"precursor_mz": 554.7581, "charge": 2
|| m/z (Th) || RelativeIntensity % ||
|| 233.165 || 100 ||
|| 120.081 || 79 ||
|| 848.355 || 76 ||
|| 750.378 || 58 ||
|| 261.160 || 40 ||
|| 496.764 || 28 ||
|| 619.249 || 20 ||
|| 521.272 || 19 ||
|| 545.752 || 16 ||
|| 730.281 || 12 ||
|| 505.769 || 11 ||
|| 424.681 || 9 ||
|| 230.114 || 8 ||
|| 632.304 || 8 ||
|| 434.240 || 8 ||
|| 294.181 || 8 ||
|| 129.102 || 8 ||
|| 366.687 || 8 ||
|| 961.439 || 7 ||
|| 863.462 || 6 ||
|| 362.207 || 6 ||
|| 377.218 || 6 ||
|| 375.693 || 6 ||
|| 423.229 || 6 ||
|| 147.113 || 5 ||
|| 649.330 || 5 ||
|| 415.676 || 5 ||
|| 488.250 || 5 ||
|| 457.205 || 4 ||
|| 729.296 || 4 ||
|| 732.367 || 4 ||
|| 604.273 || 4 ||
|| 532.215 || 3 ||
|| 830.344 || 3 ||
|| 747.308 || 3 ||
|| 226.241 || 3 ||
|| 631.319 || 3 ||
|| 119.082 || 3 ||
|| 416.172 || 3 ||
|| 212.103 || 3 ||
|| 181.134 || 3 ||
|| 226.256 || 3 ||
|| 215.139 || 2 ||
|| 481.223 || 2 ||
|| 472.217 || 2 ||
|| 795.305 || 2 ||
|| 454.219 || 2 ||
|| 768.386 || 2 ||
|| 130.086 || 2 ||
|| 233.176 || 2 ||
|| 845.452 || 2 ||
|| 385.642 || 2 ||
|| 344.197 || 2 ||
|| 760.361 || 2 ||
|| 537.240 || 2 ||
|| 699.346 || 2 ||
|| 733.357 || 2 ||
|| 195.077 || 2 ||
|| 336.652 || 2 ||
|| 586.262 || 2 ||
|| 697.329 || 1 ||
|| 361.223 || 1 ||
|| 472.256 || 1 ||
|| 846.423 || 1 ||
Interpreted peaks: 120.081 = imm. F | 129.102 = y1-H2O | 130.086 = y1-NH3 | 147.113 = y1 | 212.103 = internal-TQ-H2O | 215.139 = internal-LT | 230.114 = internal-TQ | 233.165 = a2 | 261.160 = b2 | 294.181 = y2 | 344.197 = b3-H2O | 362.207 = b3 | 375.693 = y7-H3PO4^2 | 377.218 = y3-H3PO4 | 415.676 = y7-H2O^2 | 416.172 = y7-NH3^2 | 424.681 = y7^2 | 434.240 = y4-H3PO4 | 472.217 = y8-H2O^2 | 472.256 = b4-H2O | 481.223 = y8^2 | 505.769 = prec-H3PO4^2 | 521.272 = y5-H3PO4 | 532.215 = y4 | 545.752 = prec-H2O^2 | 619.249 = y5 | 649.330 = y6-H3PO4 | 729.296 = y6-H2O | 730.281 = y6-NH3 | 747.308 = y6 | 750.378 = y7-H3PO4 | 830.344 = y7-H2O | 848.355 = y7 | 863.462 = y8-H3PO4 | 961.439 = y8
Match: FLTQSGT[Phospho]FK (prob. 99%)
Monoisotopic mass: 1107.5002 Da
Error: +1.3 ppm
Intensity explained: 84%
Backbone bonds with an ion: 7 of 8
Stretches of unproven order: G6-T7

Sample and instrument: Organism of origin: Arabidopsis thaliana. Sample conditions: strain: Col-0; genotype: wild type; material: shoot; treatment: abscisic acid (ABA); dose: 50 µM; time: 90 min; extract: phosphopeptide enrichment (HAMMOC). Protein digestion was performed with trypsin. Acquisition: HCD on Q Exactive.